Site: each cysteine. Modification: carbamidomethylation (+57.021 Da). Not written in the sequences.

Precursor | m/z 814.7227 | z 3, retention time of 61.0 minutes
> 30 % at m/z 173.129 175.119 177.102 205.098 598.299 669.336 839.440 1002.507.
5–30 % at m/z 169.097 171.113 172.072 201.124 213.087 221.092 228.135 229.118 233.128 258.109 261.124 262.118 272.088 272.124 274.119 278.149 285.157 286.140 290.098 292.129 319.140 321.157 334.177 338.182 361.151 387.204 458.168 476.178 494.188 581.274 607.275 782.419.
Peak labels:
int(AP) 169.10
int(IG) 171.11
int(NG) 172.07
y1+ 175.12
a2+ 177.10
int(DI-CO) 201.12
b2+ 205.10
int(YG) 221.09
int(DI) 229.12
int(PY-CO) 233.13
int(PY) 261.12
int(FN) 262.12
int(SSD-H2O) 272.09
int(GDV) 272.12
b3-H2O+ 274.12
int(NGL) 285.16
int(DIG) 286.14
int(SSD) 290.10
b3+ 292.13
int(FNG) 319.14
y2-NH3+ 321.16
int(GLY) 334.18
y2+ 338.18
b4-H2O+ 361.15
b5-H2O+ 476.18
b5+ 494.19
y4-NH3+ 581.27
y4+ 598.30
b6+ 607.28
y5+ 669.34
y6+ 782.42
y7+ 839.44
y8+ 1002.51
Rank 1: GFSSDIGDVMFNGLYGIAPYYR
Match probability: 99%
Formula: C113H160N26O33S | Share of listed intensity explained: 92% | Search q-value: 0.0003 | Measured neutral mass: 2441.146 Da

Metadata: Sample organism: Vibrio anguillarum. Digestion enzyme: trypsin. Data were collected with HCD fragmentation on Q Exactive.